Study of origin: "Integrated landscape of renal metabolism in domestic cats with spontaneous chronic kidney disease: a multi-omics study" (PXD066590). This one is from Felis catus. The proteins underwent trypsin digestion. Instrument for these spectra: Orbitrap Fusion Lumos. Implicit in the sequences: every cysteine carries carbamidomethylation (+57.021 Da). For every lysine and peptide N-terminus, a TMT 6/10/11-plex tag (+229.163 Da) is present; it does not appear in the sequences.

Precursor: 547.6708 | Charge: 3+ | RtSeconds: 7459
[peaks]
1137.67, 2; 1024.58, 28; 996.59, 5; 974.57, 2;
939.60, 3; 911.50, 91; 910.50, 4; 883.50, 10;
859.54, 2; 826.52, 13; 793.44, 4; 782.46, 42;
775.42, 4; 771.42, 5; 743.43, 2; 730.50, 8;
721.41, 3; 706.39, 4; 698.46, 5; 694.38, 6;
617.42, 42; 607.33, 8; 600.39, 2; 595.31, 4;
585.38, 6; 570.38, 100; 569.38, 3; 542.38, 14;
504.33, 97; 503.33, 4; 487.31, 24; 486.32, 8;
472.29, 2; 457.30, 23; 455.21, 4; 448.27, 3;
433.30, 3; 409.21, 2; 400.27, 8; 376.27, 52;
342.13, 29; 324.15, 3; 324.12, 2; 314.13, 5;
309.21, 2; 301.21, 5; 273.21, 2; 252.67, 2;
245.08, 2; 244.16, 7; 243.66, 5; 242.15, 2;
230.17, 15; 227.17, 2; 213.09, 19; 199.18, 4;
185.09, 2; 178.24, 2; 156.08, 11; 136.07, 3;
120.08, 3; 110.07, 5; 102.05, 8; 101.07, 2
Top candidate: AVGLPDELIQK (confidence 99%)
PTMs: only the fixed ones; Molecular formula: C69[13C]8H131N15[15N]2O21; Theoretical neutral mass: 1639.9915 Da; Error: -0.5 ppm; Share of listed intensity explained: 85%; Bond coverage: 10 of 10; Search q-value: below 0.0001; Taxon: Felis catus; Measured neutral mass: 1639.991 Da
Matched peaks: 376.27: y1, 504.33: y2, 252.67: y2^2, 617.42: y3, 309.21: y3^2, 730.50: y4, 859.54: y5, 974.57: y6, 301.21: b1, 400.27: b2, 457.30: b3, 570.38: b4, 782.46: b6, 911.50: b7, 1024.58: b8, 1137.67: b9, 486.32: y2-18, 487.31: y2-17, 244.16: y2-17^2, 600.39: y3-17, 273.21: a1, 542.38: a4, 883.50: a7, 996.59: a8, 185.09: int PD-28, 199.18: int LI-28, 213.09: int PD, 227.17: int LI, 242.15: int IQ, 245.08: int DE, 324.12: int PDE-18, 342.13: int PDE, 455.21: int LPDE, 101.07: immonium Q, 102.05: immonium E, 230.17: cleaved tag